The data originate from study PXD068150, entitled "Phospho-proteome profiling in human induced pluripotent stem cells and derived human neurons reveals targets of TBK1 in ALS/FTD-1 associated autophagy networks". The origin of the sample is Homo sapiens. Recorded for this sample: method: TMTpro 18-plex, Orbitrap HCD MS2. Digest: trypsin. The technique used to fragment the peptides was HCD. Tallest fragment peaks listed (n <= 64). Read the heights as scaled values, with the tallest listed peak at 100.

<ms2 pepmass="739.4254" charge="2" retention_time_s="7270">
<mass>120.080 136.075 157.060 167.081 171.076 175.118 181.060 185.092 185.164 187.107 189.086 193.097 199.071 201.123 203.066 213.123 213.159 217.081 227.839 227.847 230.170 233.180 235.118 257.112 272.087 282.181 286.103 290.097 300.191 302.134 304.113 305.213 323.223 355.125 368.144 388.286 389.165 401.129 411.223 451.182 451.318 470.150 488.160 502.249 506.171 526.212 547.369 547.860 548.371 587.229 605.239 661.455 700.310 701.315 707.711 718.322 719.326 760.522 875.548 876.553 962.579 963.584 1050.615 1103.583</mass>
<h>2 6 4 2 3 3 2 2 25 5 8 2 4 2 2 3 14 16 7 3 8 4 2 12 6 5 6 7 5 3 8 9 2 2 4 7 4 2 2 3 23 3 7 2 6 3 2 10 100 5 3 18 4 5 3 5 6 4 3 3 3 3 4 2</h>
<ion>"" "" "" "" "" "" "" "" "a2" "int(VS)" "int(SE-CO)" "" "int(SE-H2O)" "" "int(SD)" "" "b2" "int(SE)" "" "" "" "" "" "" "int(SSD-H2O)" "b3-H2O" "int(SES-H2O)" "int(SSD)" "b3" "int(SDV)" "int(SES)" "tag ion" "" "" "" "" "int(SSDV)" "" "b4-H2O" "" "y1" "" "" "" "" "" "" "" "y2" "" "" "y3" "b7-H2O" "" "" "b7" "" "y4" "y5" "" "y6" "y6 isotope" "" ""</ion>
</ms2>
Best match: LVSESSDVLPK[TMTpro] (near certain)
PTMs: a TMTpro tag on K11 | Chemical formula: C59[13C]7H113N13[15N]2O22 | Monoisotopic mass: 1476.8360 Da | Intensity explained: 66% | Source protein: Keratin, type II cytoskeletal 8 (KRT8, P05787) | Position in protein: 473-483 | Order taken from the database: L1-V2, E4-S5